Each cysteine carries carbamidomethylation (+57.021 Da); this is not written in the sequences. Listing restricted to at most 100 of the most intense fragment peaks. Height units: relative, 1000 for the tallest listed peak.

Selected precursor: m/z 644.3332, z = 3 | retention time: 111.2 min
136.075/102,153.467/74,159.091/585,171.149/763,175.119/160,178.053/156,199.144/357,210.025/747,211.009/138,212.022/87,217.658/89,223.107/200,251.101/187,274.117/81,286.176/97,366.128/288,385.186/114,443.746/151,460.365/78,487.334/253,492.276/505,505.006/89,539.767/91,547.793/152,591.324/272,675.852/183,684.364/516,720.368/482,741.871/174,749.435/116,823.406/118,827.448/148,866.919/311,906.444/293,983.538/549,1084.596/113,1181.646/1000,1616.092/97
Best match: VVSYDWPTPHFDALKR
Confidence in the match: very high
Other candidates: none
Mods: none
Elemental formula: C91H131N23O24
Error: +2.1 ppm
Bonds covered: 11 of 15
Measured neutral mass: 1929.978 Da
Stretches of unproven order: F11-D12, A13-K15
Fragment annotation:
mz,ion
136.075,imm Y
159.091,imm W
171.149,a2+
175.119,y1+
199.144,b2+
223.107,internal-SY-CO
251.101,internal-SY
286.176,b3+
366.128,internal-SYD
385.186,internal-WPT
443.746,y7++
487.334,y4+
492.276,y8++
591.324,y10++
675.852,y11-NH3++
684.364,y11++
741.871,y12++
749.435,y6+
823.406,y13++
866.919,y14++
983.538,y8+
1084.596,y9+
1181.646,y10+

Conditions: The study's record names Leishmania tarentolae and Trypanosoma cruzi cruzi. The digest was prepared with trypsin. Source instrument: Q Exactive.